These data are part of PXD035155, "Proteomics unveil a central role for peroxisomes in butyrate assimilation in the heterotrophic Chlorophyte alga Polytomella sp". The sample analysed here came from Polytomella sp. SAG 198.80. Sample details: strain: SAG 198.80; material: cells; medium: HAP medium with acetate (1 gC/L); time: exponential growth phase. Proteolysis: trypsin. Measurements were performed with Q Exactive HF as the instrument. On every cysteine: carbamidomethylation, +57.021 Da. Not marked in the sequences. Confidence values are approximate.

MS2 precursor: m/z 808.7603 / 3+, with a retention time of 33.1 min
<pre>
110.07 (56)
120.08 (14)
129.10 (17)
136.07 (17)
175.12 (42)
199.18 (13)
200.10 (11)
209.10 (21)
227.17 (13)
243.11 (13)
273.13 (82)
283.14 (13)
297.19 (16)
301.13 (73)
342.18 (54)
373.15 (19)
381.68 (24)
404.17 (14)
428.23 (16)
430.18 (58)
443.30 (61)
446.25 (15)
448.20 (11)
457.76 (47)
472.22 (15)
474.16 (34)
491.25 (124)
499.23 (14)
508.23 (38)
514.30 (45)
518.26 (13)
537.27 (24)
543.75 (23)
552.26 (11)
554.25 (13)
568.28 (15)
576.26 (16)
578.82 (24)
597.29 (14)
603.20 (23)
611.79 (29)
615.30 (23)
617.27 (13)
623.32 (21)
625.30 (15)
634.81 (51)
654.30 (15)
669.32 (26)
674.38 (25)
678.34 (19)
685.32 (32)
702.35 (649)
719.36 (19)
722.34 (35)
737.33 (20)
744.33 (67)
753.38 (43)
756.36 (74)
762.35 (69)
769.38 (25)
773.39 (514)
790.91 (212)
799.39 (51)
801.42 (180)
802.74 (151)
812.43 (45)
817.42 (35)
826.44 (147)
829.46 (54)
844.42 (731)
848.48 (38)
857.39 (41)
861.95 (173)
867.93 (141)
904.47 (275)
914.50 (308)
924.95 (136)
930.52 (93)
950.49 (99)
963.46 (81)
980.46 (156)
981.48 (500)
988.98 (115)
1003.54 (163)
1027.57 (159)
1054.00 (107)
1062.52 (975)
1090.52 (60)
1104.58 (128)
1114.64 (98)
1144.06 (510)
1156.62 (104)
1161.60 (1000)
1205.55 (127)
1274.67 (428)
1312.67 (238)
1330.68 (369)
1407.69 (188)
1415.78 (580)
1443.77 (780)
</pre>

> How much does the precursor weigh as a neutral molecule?
Applying (m/z − 1.00728) × 3 yields 2423.259 Da.

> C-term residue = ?
Arginine (R)

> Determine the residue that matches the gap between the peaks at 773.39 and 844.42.
For a gap of 71.03, the match is alanine (A), with residue mass 71.04.

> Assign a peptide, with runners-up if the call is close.
RFPVSDVLLESSIHAAPSSNAAR
ID confidence: 99%
Other possibilities: none found

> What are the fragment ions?
b13 1443.77
y9 844.42
b6 702.35
a13 1415.78
y8 773.39
y10 981.48
b12 1330.68
b8 914.50
b12-H2O 1312.67
b14++ 790.91
b7 801.42
b16++ 861.95
b9 1027.57
parent-H2O+++ 802.74
b15++ 826.44
y10++ 491.25
b10 1156.62
y10-H2O 963.46
y8-NH3 756.36
Imm-H 110.07
y13++ 634.81
b8++ 457.76
b9++ 514.30
y16++ 812.43
y1 175.12
b15-H2O++ 817.42
b6-NH3 685.32
b10++ 578.82
HA internal 209.10
Imm-F 120.08
y5 518.26
LL internal 227.17
LL-CO internal 199.18